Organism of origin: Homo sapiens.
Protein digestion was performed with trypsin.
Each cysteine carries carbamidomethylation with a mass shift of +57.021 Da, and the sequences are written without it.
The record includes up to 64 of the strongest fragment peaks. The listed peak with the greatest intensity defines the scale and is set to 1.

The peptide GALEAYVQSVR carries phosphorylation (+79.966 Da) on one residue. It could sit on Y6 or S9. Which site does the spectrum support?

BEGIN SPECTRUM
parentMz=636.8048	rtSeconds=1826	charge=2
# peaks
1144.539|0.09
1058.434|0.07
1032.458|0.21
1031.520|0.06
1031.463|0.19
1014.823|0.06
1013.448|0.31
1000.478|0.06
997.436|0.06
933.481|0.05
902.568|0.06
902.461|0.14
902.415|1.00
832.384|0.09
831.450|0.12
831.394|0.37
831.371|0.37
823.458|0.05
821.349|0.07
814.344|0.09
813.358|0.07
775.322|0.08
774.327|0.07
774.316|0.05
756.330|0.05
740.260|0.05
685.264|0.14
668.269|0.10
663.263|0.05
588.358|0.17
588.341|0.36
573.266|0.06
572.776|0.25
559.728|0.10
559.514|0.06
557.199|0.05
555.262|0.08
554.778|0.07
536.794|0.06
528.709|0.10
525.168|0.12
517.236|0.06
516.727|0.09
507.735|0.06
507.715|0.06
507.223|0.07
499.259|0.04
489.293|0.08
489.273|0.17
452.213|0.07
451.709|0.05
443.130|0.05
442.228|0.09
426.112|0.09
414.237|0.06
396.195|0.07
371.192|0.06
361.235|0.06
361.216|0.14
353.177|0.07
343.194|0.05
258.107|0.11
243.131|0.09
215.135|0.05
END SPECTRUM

Y6 is the modified position, so the peptide reads GALEAY(ph)VQSVR. ion(s): y3 at 361.216, y4 at 489.273 and y5 at 588.341 | fits: Y6 | does not fit: S9.

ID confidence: very strong, 99%
Assignments: 361.216 y3, 489.273 y4, 588.341 y5, 831.371 y6, 902.415 y7, 451.709 y7²⁺, 1031.463 y8, 1144.539 y9, 572.776 y9²⁺, 371.192 b4, 442.228 b5, 685.264 b6, 813.358 y6-H2O, 814.344 y6-NH3, 1013.448 y8-H2O, 507.223 y8-H2O²⁺, 507.715 y8-NH3²⁺, 353.177 b4-H2O, 343.194 a4, 414.237 a5, 243.131 internal LE, 557.199 internal LEAY(ph), 1032.458 y8 13C